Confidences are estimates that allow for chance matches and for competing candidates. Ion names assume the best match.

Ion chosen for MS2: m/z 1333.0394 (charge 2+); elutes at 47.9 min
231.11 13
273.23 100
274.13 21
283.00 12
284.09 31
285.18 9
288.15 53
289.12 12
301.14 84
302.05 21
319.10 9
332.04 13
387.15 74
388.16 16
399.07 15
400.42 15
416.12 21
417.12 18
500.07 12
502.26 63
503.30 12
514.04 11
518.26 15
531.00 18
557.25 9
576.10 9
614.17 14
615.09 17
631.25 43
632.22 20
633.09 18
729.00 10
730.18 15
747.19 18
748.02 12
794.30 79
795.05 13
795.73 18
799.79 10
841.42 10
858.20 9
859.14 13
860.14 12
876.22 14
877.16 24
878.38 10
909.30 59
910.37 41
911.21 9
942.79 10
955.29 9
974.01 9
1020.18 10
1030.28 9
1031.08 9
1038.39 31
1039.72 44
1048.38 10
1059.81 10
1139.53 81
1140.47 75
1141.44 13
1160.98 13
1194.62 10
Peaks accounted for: 283.00: b2-H2O, 284.09: b2-NH3, 288.15: y2, 301.14: b2, 387.15: y3, 399.07: b3-NH3, 416.12: b3, 502.26: y4, 503.30: y4 isotope, 514.04: b4-NH3, 531.00: b4, 614.17: b5-H2O, 615.09: b5-NH3, 631.25: y5, 730.18: b6-NH3, 747.19: b6, 794.30: y6, 858.20: b7-H2O, 859.14: b7-NH3, 876.22: b7, 909.30: y7, 910.37: y7 isotope, 1030.28: b9-NH3, 1038.39: y8, 1139.53: y9
Peptide: NWDDTDENGFC[Carbamidomethyl]TATEDYEDVIR - 99%
Modifications: carbamidomethylation on C11
Formula: C111H157N29O46S
Theoretical neutral mass: 2664.0558 Da
Error: +3.2 ppm
Intensity explained: 55%
Backbone bonds with an ion: 13 of 21
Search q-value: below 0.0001
Order taken from the database: N1-W2, T5-D6, N8-A13, I21-R22

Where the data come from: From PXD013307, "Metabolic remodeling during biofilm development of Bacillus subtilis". The origin of the sample is Bacillus subtilis subsp. subtilis NCIB 3610 = ATCC 6051 = DSM 10. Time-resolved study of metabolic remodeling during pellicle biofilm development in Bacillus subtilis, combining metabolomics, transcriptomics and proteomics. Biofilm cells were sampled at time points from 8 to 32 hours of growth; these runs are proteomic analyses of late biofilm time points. Cell pellets lysed in 6 M guanidine HCl with heating, methanol precipitation, reduction/alkylation (TCEP/CAA) in urea, overnight trypsin digestion, Strata-X desalting; peptides analysed by nanoLC-MS/MS on Orbitrap instruments. Recorded for this sample: strain: NCIB 3610; material: pellicle biofilm cells; time: 32 h. Cleavage enzyme: trypsin. Precursor fragmentation: HCD. MS2 resolution: low (0.5 m/z tolerance).